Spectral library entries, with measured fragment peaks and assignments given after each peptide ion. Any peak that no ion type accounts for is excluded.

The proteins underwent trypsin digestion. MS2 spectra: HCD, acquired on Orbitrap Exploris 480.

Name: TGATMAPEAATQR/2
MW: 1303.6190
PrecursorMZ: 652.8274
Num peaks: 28
131.08 1 a2
159.08 10 b2
173.09 2 internal AT
175.12 3 y1
205.10 2 internal TM-28
212.10 3 b3-18
230.11 9 b3
233.10 4 internal TM
286.13 2 internal ATM-18
304.13 3 internal ATM
313.15 9 b4-18
331.16 6 b4
361.16 2 internal GATM
369.18 2 internal APEA
386.70 7 y7^2
422.22 2 y8^2
444.19 8 b5-18
462.20 2 b5
475.27 2 y4
505.25 1 a6
515.23 10 b6-18
533.24 3 b6
546.30 7 y5
755.37 3 y7-17
772.40 100 y7
843.44 39 y8
974.48 19 y9
1075.53 8 y10
Estimated confidence: probable, 90%

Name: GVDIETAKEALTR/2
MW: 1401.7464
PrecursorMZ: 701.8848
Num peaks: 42
129.10 43 a2
129.11 3 imm(R)
157.10 19 b2
175.12 15 y1
201.12 17 internal DI-28
215.14 3 internal LT
229.12 8 internal DI
243.14 5 internal IE
259.14 3 y2-17
272.13 67 b3
276.17 3 y2
357.21 20 a4
358.16 7 internal DIE
385.21 15 b4
389.25 4 y3
445.26 15 y8^2
460.29 16 y4
486.26 7 a5
500.78 10 y9-18^2
509.78 25 y9^2
514.26 8 b5
555.30 3 b11-18^2
557.32 4 y10-18^2
566.33 51 y10^2
589.33 27 y5
614.83 8 b12^2
623.84 65 y11^2
668.33 5 b7-18
673.37 8 y12^2
686.34 5 b7
692.88 27 precursor-18^2
717.43 43 y6
788.47 45 y7
871.51 4 y8-18
889.52 87 y8
943.48 5 b9
1000.55 9 y9-18
1018.56 100 y9
1109.59 2 b11-18
1131.64 16 y10
1228.66 5 b12
1246.68 26 y11
Estimated confidence: confident, 99%